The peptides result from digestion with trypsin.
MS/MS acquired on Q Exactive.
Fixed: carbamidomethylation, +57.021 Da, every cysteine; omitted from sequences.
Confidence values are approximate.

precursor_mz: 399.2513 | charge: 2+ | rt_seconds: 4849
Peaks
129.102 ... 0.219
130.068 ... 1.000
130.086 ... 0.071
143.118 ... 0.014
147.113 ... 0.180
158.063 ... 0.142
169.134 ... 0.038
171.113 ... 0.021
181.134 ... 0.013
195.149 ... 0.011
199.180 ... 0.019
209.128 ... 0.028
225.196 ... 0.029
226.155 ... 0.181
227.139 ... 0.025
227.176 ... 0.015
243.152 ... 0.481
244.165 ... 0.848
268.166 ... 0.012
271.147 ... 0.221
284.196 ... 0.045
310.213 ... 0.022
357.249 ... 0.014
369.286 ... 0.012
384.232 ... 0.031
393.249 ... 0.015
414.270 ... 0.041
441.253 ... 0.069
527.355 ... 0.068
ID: [Delta:H(2)C(2)]-MLLLGPK, 65%; [Delta:H(2)C(2)]-MLLGLPK, 20%
Observed mass: 796.488 Da
Explained peaks (first sequence): 130.07 a1, 244.17 y2, 243.15 a2, 271.15 b2, 129.10 y1-H2O, 226.16 y2-H2O, 147.11 y1, 158.06 b1, 130.09 y1-NH3, 527.36 y5, 284.20 internal LLG, 414.27 y4, 384.23 b3, 227.14 y2-NH3, 171.11 internal LG, 199.18 internal LL-CO, 227.18 internal LL, 143.12 internal LG-CO, 268.17 internal LGP